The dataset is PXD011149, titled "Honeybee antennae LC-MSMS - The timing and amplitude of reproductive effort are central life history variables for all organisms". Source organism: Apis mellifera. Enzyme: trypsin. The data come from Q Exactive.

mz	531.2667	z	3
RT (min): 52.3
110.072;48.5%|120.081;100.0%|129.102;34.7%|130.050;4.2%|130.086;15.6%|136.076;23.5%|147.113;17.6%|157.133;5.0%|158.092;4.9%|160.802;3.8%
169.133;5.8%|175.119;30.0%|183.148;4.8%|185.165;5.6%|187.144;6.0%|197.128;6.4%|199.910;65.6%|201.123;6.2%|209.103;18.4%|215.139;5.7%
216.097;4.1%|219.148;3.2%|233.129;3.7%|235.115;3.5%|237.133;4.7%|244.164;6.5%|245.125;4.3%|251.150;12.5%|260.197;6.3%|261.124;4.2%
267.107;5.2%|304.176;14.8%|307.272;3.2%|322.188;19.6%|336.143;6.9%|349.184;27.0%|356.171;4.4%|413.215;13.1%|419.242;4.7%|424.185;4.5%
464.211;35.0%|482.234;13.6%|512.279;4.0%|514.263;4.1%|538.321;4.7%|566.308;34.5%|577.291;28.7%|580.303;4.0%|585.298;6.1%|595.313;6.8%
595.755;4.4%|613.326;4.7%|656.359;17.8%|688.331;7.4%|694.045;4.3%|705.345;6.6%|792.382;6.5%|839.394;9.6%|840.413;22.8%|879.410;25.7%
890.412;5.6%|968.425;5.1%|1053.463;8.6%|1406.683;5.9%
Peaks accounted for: {"imm. H": 110.07, "imm. F": 120.08, "y_1-NH3": 158.09, "y_1": 175.12, "b_2": 209.10, "SQ internal": 216.10, "y_2-NH3": 245.13, "b_3-H2O": 304.18, "b_3": 322.19, "y_3": 349.18, "b_4": 419.24, "y_4": 464.21, "b_5": 566.31, "y_5": 577.29, "y_6-NH3": 688.33, "y_6": 705.35, "y_7": 792.38, "y_8": 879.41}
Assignment: HALPFFSSQIDSSR
Confidence in the match: 99%
Lower-ranked matches: none
Calculated mass: 1590.7791 Da | Share of listed intensity explained: 50% | Protein: Apoptosis inhibitor 5 (LOC551686, A0A7M7RA62) | Protein positions: 257-270 | Measured neutral mass: 1590.778 Da | Residues the ladder does not order: H1-A2